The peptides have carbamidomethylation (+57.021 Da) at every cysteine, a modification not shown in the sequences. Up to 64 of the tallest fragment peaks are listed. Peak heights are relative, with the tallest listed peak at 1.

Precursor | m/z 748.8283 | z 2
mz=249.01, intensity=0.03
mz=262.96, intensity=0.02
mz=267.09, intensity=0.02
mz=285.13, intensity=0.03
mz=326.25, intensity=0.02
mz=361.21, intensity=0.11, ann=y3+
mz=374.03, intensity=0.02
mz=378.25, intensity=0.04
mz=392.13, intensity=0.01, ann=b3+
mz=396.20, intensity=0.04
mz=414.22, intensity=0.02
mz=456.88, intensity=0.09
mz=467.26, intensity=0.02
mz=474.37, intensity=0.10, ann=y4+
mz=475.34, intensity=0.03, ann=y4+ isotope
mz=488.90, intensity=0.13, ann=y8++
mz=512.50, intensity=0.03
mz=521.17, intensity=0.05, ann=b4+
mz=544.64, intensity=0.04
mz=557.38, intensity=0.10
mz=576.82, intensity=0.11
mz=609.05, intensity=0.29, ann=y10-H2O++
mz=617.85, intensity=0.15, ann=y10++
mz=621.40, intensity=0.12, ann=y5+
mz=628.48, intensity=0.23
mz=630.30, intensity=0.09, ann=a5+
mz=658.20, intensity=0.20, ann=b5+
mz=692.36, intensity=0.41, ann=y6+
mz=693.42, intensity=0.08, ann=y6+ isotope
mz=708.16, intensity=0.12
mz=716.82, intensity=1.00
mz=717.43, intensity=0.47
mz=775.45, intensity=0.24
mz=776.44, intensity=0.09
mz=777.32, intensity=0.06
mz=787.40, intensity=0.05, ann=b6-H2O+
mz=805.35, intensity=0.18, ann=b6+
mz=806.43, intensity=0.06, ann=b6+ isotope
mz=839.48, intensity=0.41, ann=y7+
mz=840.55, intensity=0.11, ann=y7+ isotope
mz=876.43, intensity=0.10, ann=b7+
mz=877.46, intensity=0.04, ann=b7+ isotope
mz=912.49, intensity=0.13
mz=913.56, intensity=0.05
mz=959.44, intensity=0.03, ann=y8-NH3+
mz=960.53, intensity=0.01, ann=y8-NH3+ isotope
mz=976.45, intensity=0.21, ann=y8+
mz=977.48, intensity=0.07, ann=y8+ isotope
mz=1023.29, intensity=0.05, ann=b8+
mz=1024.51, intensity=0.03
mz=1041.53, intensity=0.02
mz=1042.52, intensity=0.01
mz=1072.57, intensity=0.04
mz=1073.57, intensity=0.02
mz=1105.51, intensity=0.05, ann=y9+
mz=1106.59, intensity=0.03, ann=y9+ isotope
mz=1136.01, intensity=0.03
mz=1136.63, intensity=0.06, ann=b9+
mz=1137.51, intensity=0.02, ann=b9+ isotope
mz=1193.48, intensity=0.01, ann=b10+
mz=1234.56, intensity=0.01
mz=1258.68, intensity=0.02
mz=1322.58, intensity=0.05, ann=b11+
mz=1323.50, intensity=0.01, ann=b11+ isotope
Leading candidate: FDEQ(deam)HFAM(ox)IGER (confidence 99%)
Molecular formula: C65H93N17O22S | Calculated monoisotopic mass: 1495.6402 Da | Mass error: +1.2 ppm | Explained intensity: 51% | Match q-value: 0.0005 | Source protein: Ribonuclease R (rnr, O32231) | Taxon: Bacillus subtilis

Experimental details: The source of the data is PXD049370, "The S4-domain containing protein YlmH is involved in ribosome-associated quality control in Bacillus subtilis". The sample comes from Bacillus subtilis subsp. subtilis str. 168. Sample details: strain: 168; material: cells; medium: LB; extract: anti-FLAG affinity pull-down, in-gel tryptic digest. Digestion was done with trypsin. The measurements were made on Q Exactive Plus. Expect fragment mass errors of up to 0.5 m/z.